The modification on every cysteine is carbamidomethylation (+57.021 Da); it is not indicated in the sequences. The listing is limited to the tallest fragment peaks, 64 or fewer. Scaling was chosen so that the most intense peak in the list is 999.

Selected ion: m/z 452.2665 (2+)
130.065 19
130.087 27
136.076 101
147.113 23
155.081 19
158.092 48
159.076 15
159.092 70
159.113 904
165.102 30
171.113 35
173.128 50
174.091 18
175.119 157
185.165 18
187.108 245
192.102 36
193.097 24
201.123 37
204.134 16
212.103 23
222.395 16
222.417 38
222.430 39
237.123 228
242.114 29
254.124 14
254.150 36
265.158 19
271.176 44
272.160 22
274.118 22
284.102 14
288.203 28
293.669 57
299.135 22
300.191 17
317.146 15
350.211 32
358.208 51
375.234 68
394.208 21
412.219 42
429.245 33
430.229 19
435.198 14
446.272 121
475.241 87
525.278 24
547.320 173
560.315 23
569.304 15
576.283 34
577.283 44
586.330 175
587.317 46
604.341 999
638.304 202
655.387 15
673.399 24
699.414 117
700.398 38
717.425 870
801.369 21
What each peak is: 175.119 (y1), 288.203 (y2), 375.234 (y3), 446.272 (y4), 547.320 (y5), 604.341 (y6), 717.425 (y7), 187.108 (b2), 300.191 (b3), 158.092 (y1-17), 271.176 (y2-17), 358.208 (y3-17), 429.245 (y4-17), 265.158 (y5-18(2+)), 586.330 (y6-18), 587.317 (y6-17), 293.669 (y6-18(2+)), 699.414 (y7-18), 700.398 (y7-17), 350.211 (y7-18(2+)), 159.113 (a2), 159.076 (internal GT), 171.113 (internal IG), 173.128 (internal SL-28), 201.123 (internal SL), 254.150 (internal IGT-18), 272.160 (internal IGT), 317.146 (internal GTAS)
Best hit: SVIGTASLR
Reliability: confident, 99%
PTMs: none
Error: -0.1 ppm
Matched intensity: 76%
Bonds covered: 7 of 8
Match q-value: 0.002
Protein match: Porphobilinogen deaminase, chloroplastic (KK1_025388, A0A151SCZ0)
Position in protein: 170-178
Protein's organism: Cajanus cajan
Termini: one end was not made by the enzyme
Order taken from the database: S1-V2

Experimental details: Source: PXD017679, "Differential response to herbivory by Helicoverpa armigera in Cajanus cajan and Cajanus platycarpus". Organism of origin: Cajanus cajan. Conditions of this sample: material: leaf. The sample was digested using trypsin. Acquired on Q Exactive HF.